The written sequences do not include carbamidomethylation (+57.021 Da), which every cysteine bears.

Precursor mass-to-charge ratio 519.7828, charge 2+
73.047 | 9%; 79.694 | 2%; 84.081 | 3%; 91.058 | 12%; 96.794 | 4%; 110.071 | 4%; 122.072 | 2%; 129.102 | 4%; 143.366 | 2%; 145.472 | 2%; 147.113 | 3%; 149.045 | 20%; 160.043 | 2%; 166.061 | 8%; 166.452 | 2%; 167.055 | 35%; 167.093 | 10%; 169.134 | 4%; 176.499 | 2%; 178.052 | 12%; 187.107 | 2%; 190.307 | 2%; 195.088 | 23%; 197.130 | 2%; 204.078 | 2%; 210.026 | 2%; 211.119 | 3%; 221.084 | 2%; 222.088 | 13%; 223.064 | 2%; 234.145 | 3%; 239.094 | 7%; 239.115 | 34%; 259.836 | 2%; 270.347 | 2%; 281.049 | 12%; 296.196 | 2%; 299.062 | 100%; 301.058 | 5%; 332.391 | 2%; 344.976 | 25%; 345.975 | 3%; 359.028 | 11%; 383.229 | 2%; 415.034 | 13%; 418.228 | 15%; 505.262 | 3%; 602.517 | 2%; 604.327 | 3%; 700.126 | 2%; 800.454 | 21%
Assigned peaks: {"84.081": "Imm-K-NH3", "110.071": "Imm-H", "129.102": "y1-H2O", "147.113": "y1", "211.119": "a2", "234.145": "y2", "239.115": "b2", "418.228": "y4", "505.262": "y5", "604.327": "y6", "800.454": "y8"}
Interpretation: THPVVSPSSK - confident
Mods: none
Elemental formula: C45H75N13O15
Theoretical neutral mass: 1037.5506 Da
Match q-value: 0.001
Precursor neutral mass: 1037.551 Da
Order taken from the database: T1-H2, P3-V4, P7-S8

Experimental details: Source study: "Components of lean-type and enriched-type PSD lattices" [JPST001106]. Conditions of this sample: organism: Rattus norvegicus. Proteins were cut into peptides with trypsin. MS2 spectra: HCD, acquired on Q Exactive.